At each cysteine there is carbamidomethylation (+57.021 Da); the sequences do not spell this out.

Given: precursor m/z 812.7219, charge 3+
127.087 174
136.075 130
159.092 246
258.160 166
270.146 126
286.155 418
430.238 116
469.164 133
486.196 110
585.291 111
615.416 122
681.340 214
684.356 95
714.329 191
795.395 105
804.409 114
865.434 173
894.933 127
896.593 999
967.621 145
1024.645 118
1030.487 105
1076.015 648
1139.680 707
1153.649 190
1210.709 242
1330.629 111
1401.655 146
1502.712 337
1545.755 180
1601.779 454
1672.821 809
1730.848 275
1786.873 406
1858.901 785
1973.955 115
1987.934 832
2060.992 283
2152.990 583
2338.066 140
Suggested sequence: no reliable match
Measured neutral mass: 2435.144 Da

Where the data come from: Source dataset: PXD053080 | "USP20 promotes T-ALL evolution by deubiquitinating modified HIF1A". Species of origin: Homo sapiens. Experimental condition: material: cell lysate immunoprecipitate; genotype: USP20-Flag overexpression; treatment: anti-Flag (USP20-Flag) pull-down. enzyme=trypsin. Mass spectrometer used: Orbitrap Exploris 480. These are deconvoluted peaks, so an ion of higher charge, the precursor included, can appear at its 1+ m/z.